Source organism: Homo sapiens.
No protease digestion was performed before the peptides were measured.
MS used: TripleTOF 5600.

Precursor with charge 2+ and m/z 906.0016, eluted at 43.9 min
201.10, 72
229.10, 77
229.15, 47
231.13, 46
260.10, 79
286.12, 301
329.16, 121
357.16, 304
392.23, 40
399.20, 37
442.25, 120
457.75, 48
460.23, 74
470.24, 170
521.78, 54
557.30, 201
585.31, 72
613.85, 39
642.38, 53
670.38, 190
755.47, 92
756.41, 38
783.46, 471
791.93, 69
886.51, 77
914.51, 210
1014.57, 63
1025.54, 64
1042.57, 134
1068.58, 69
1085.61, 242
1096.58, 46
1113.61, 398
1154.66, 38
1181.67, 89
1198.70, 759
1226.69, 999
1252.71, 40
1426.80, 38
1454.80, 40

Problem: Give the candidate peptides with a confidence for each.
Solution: {"RMATPLLMQALPMGALP": "99%"}

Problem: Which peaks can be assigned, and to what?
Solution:
y2+ 229.15
internal MQ 260.10
internal PMG 286.12
internal PMGA 357.16
b8++ 457.75
b4+ 460.23
internal PMGAL 470.24
b9++ 521.78
b5+ 557.30
y6+ 585.31
b11++ 613.85
a6+ 642.38
b6+ 670.38
a7+ 755.47
b14++ 756.41
b7+ 783.46
b15++ 791.93
a8+ 886.51
b8+ 914.51
a9+ 1014.57
b9-NH3+ 1025.54
b9+ 1042.57
a10+ 1085.61
b10-NH3+ 1096.58
b10+ 1113.61
a11+ 1198.70
b11+ 1226.69
a13+ 1426.80
b13+ 1454.80